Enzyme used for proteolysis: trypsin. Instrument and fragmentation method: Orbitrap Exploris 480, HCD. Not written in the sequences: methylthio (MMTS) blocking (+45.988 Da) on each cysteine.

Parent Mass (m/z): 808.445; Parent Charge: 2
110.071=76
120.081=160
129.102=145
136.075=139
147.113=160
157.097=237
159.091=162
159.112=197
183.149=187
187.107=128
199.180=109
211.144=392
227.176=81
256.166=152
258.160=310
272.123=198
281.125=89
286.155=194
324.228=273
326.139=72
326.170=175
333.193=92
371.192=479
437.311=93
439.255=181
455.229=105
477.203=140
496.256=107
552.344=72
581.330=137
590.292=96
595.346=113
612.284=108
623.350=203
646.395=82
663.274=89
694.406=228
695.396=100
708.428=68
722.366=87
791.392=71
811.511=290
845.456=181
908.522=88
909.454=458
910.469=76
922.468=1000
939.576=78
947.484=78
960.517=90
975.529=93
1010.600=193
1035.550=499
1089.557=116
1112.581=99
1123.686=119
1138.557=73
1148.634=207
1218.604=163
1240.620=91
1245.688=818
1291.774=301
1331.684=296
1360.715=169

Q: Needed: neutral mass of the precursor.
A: M = (m/z − 1.00728) × 2 = 1614.875 Da.

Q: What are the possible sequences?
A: VGVDPLIIPTDYWK (99%)

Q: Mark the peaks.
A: 129.102 is a2+, 136.075 is imm. Y, 147.113 is y1+, 157.097 is b2+, 159.091 is imm. W, 183.149 is internal PL-CO, 199.180 is internal LI-CO, 211.144 is internal PL, 227.176 is internal LI, 256.166 is b3+, 272.123 is internal GVD, 324.228 is internal PLI, 326.170 is internal DPL, 333.193 is y2+, 371.192 is b4+, 437.311 is internal PLII, 439.255 is internal DPLI, 496.256 is y3+, 581.330 is b6+, 623.350 is y10++, 663.274 is internal PTDYW, 922.468 is y7+, 1035.550 is y8+, 1148.634 is y9+, 1245.688 is y10+, 1360.715 is y11+
Probably co-isolated: WVIEEANWLTLDK, 2+, precursor 808.93. Ions: 286.155 is b2+, 960.517 is y8+, 1089.557 is y9+, 1218.604 is y10+, 1331.684 is y11+